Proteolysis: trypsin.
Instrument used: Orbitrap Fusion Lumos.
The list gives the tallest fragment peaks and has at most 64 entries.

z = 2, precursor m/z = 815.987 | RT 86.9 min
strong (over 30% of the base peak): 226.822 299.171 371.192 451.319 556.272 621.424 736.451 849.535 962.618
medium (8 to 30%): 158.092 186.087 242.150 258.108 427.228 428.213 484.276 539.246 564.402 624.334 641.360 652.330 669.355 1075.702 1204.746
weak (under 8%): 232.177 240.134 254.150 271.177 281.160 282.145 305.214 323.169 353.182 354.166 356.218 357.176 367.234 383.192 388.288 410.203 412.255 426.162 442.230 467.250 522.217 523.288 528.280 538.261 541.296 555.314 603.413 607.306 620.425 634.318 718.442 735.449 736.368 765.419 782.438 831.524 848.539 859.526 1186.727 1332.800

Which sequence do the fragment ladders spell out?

With m/z 815.987 and charge 2+, the precursor has a neutral mass of 1629.959 Da.

y-ion ladder, read starting at the C-terminus, from H2O plus a proton (19.018):
y1 451.319: +432.301 = K(+304.21)
y2 564.402: +113.083 = L/I
y3 621.424: +57.022 = G
y4 736.451: +115.027 = D
y5 849.535: +113.084 = L/I
y6 962.618: +113.083 = L/I
y7 1075.702: +113.084 = L/I
y8 1204.746: +129.044 = E
y9 1332.800: +128.054 = Q
Taking the last y ion from MH+ leaves 298.17 = a gap, not read here

The b series is read from the N-terminus and starts from a proton (1.007):
b2 186.087: +185.080 = a mass that would fit A + N, or G + Q
b3 299.171: +113.084 = L/I
b4 427.228: +128.057 = Q
b5 556.272: +129.044 = E
b6 669.355: +113.083 = L/I
b7 782.438: +113.083 = L/I

The steps fix <185.080>LQELLLDGLK(tmtpro), where a mass stands for residues that they leave open. I and L are not distinguished.

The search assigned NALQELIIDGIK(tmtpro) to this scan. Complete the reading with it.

- NA: calculated 185.080, observed 185.080
Peptide mass: 1629.963 Da (calculated).

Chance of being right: 0.99
Marked peaks: 158.092 is a2 | 186.087 is b2 | 242.150 is internal-LQ | 258.108 is internal-QE | 271.177 is a3 | 281.160 is b3-H2O | 282.145 is b3-NH3 | 299.171 is b3 | 305.214 is cleaved tag | 353.182 is internal-LQE-H2O | 356.218 is internal-ELI | 371.192 is internal-LQE | 410.203 is b4-NH3 | 427.228 is b4 | 442.230 is internal-ALQE | 451.319 is y1 | 484.276 is internal-LQEL | 528.280 is a5 | 538.261 is b5-H2O | 539.246 is b5-NH3 | 556.272 is b5 | 564.402 is y2 | 603.413 is y3-H2O | 621.424 is y3 | 641.360 is a6 | 652.330 is b6-NH3 | 669.355 is b6 | 718.442 is y4-H2O | 736.451 is y4 | 765.419 is b7-NH3 | 782.438 is b7 | 831.524 is y5-H2O | 849.535 is y5 | 962.618 is y6 | 1075.702 is y7 | 1186.727 is y8-H2O | 1204.746 is y8 | 1332.800 is y9